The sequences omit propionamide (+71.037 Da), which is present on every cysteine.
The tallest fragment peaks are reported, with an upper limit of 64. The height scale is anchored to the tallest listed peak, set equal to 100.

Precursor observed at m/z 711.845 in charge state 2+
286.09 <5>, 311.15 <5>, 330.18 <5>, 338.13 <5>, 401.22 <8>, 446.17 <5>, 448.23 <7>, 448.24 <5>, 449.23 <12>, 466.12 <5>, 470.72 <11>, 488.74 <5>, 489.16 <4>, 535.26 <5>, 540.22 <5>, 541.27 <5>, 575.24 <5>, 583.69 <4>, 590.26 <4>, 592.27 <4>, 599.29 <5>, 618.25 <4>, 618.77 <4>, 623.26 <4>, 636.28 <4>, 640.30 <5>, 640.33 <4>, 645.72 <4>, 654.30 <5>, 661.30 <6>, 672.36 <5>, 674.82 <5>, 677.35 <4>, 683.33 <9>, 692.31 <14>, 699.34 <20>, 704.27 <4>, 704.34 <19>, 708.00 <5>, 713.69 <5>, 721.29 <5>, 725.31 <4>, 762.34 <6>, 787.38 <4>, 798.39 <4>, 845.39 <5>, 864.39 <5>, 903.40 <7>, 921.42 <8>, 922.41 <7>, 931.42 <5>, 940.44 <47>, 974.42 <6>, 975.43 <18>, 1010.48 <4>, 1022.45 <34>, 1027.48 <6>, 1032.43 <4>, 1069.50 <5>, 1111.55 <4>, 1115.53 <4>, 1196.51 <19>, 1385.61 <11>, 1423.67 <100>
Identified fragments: {"401.22": "b3", "692.31": "y6", "864.39": "y8", "903.40": "y9-H2O", "921.42": "y9", "1022.45": "y10", "1196.51": "y11"}
Top hit: IICTGATSEEEAK
Assignment confidence: fairly confident, 90%
Could also be: -
Modifications: only the fixed ones
Chemical formula: C58H99N15O24S
Monoisotopic mass: 1421.6708 Da
Matched intensity: 17%
Cleavages seen: 5 of 12
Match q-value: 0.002

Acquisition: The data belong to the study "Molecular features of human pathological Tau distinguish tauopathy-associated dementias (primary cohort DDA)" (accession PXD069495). Source organism: Homo sapiens. Conditions of this sample: material: cerebral cortex; clinical group: Alzheimer disease; extract: sarkosyl-insoluble fraction. The proteins were cleaved with trypsin. Instrument for these spectra: timsTOF Pro.